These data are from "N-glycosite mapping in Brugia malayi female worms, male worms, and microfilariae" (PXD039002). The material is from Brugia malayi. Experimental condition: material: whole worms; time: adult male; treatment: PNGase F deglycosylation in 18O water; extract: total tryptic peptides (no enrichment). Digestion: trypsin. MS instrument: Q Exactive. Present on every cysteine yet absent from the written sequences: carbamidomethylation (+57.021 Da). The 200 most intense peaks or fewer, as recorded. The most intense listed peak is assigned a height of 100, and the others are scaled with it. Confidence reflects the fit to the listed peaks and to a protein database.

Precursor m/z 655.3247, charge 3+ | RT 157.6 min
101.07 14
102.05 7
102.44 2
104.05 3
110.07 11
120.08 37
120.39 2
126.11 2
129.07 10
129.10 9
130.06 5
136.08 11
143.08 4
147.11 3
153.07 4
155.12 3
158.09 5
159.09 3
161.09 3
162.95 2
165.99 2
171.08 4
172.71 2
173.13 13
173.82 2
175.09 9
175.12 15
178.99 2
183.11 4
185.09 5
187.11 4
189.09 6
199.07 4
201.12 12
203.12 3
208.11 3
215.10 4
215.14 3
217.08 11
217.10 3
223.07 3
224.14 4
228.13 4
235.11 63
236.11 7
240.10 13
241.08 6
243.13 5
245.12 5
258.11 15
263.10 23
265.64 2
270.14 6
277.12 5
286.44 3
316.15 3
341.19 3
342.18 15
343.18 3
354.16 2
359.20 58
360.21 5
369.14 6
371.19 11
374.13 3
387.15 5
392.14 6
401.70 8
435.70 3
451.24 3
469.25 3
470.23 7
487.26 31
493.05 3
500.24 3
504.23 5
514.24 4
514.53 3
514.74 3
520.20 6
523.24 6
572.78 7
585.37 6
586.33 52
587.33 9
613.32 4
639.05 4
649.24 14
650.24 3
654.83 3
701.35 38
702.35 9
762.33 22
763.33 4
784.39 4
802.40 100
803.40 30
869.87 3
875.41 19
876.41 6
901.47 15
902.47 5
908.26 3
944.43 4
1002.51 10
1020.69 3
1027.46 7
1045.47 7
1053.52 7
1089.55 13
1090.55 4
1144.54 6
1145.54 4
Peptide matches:
1. DFEQELLSTVTDVQPSR	99%
Mods: none
Chemical formula: C84H134N22O32
Calculated monoisotopic mass: 1962.9535 Da
Precursor mass error: -0.6 ppm
Explained intensity: 80%
Bonds covered: 14 of 16
From protein: Bm5748 (Bm5748, A0A0H5SBU6)
Position in protein: 787-803
Organism: Brugia malayi
Order not fixed by the main ion series: D1-F2, P15-S16
Ion assignments: 101.07 is immonium Q; 102.05 is immonium E; 120.08 is immonium F; 158.09 is y1-NH3; 161.09 is int(ST-CO); 171.08 is int(ST-H2O); 173.13 is int(LS-CO); 175.12 is y1; 183.11 is int(LS-H2O); 185.09 is int(PS); 187.11 is int(DV-CO); 189.09 is int(ST); 199.07 is int(TD-H2O); 201.12 is int(LS); 215.10 is int(DV); 215.14 is int(EL-CO); 217.08 is int(TD); 228.13 is int(VQ); 235.11 is a2; 236.11 is a2 isotope; 240.10 is int(EQ-H2O); 243.13 is int(EL); 245.12 is y2-NH3; 258.11 is int(EQ); 263.10 is b2; 277.12 is int(FE); 316.15 is int(VTD); 341.19 is y3-H2O; 342.18 is y3-NH3; 343.18 is y3-NH3 isotope; 359.20 is y3; 360.21 is y3 isotope; 369.14 is int(EQE-H2O); 371.19 is int(QEL); 374.13 is b3-H2O; 387.15 is int(EQE); 392.14 is b3; 401.70 is y7 2+; 451.24 is y8 2+; 469.25 is y4-H2O; 470.23 is y4-NH3; 487.26 is y4; 520.20 is b4; 586.33 is y5; 587.33 is y5 isotope; 649.24 is b5; 650.24 is b5 isotope; 701.35 is y6; 702.35 is y6 isotope; 762.33 is b6; 763.33 is b6 isotope; 784.39 is y7-H2O; 802.40 is y7; 803.40 is y7 isotope; 875.41 is b7; 876.41 is b7 isotope; 901.47 is y8; 902.47 is y8 isotope; 944.43 is b8-H2O; 1002.51 is y9; 1045.47 is b9-H2O; 1089.55 is y10; 1090.55 is y10 isotope; 1144.54 is b10-H2O